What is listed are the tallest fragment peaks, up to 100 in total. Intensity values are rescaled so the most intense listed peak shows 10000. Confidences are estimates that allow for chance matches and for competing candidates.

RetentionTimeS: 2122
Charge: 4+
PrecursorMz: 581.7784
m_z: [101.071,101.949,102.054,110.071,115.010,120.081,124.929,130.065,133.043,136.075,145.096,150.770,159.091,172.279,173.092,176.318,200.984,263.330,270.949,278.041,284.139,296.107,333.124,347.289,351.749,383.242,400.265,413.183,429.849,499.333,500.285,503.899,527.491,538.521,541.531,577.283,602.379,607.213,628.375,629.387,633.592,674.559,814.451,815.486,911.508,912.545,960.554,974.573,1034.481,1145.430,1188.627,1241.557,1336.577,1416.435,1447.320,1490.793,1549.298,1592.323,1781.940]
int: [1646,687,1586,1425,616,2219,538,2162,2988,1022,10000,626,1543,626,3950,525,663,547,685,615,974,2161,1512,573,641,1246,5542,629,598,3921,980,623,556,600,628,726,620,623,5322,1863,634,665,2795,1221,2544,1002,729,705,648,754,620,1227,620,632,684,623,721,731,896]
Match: TAC[Carbamidomethyl]YGHFGRSEFPWEVPRK (fairly high)
PTMs: carbamidomethylation on C3
Elemental formula: C106H150N30O28S
Calculated monoisotopic mass: 2323.0957 Da
Matched intensity: 59%
Protein: S-adenosylmethionine synthase isoform type-1 (MAT1A, Q00266)
Species: Homo sapiens
Precursor neutral mass: 2323.084 Da
Residues the ladder does not order: T1-A2, Y4-F12, P17-K19
Fragment assignments:
145.096	a2
400.265	y3
628.375	y5
173.092	b2
499.333	y4
133.043	Imm-C(cam)
814.451	y6
911.508	y7
120.081	Imm-F
102.054	Imm-E
159.091	Imm-W
333.124	b3
110.071	Imm-H
383.242	y3-NH3
136.075	Imm-Y
284.139	int. PW
413.183	int. PWE

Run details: Source organism: Homo sapiens. Cleavage enzyme: trypsin. Peptides were fragmented with HCD.